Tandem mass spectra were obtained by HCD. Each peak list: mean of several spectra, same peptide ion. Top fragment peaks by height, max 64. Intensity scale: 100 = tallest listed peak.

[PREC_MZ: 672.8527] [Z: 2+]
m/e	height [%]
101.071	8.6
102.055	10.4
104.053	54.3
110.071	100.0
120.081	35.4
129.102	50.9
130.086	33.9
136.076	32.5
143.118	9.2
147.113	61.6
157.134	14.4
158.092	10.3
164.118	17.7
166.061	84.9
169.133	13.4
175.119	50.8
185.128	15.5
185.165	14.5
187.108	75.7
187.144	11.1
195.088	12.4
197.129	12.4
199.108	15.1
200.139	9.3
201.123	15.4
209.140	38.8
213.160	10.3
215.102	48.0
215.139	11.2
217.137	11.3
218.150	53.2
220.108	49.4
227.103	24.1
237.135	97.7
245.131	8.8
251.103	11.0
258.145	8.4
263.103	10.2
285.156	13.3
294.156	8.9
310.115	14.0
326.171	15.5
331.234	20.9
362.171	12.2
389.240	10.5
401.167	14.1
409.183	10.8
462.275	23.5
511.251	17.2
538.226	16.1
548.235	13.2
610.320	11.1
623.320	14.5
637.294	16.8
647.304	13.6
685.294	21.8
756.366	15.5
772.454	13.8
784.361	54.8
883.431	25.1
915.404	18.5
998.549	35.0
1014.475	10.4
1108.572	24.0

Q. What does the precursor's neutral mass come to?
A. From (m/z − 1.00728) × 2 we get 1343.691 Da.

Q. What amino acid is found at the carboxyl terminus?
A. K = lysine.

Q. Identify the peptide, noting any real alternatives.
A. VHGDIDFVMLAK - near certain

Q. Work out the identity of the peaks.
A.
110.071 → immonium H
237.135 → b2
147.113 → y1
784.361 → b7
104.053 → immonium M
218.150 → y2
129.102 → y1-H2O
209.140 → a2
120.081 → immonium F
130.086 → y1-NH3
883.431 → b8
1108.572 → y10
462.275 → y4
331.234 → y3
637.294 → b6
756.366 → a7
185.128 → LA internal
201.123 → y2-NH3
623.320 → y11²⁺
157.134 → LA-CO internal
401.167 → GDID internal
310.115 → HGD internal
195.088 → HG internal
362.171 → DFV internal
217.137 → ML-CO internal
409.183 → b4
1014.475 → b9
263.103 → DF internal
200.139 → y2-H2O
294.156 → b3
245.131 → ML internal

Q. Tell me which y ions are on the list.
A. y1, y2, y3, y4, y10 and y11.